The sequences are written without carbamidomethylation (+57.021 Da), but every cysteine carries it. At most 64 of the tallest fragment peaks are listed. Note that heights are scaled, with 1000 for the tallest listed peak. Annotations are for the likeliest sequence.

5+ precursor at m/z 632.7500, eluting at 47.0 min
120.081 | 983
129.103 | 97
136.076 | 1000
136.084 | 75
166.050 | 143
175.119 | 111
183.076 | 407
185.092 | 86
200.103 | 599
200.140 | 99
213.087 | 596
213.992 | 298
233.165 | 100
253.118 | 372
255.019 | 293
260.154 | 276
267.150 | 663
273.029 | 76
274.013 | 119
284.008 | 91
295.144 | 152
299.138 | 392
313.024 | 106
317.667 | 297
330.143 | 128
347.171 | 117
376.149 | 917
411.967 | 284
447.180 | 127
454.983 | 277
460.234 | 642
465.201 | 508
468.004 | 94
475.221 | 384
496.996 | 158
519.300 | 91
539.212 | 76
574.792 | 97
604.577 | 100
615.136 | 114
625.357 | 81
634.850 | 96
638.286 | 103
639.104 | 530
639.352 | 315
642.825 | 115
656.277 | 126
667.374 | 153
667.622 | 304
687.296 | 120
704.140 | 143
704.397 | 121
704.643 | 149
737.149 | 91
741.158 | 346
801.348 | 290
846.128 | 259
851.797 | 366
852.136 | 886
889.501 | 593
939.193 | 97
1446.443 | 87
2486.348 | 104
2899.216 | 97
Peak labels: 175.119 is y1 | 519.300 is y4 | 260.154 is y4 2+ | 317.667 is y5 2+ | 460.234 is y8 2+ | 642.825 is y11 2+ | 851.797 is y23 3+ | 889.501 is y24 3+ | 200.103 is b2 | 347.171 is b3 | 183.076 is b2-NH3 | 330.143 is b3-NH3 | 120.081 is imm(F) | 852.136 is y23 3+ isotope
Match: AQFFLGTTNKRAKTVVLHIDGLDDTSRR
Confidence in the match: 90%
Other possibilities: none in contention
Modified residues: none | Error: +5.9 ppm | Explained intensity: 33% | Cleavages seen: 9 of 27 | From protein: Armadillo repeat-containing protein 1 (ARMC1, Q9NVT9) | Species: Homo sapiens | Order not shown by the fragments: A1-Q2, G6-L17, H18-D20, G21-D23, T25-R27

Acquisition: Origin (species): Homo sapiens. Proteins were subjected to digestion with trypsin. The fragments were produced by HCD.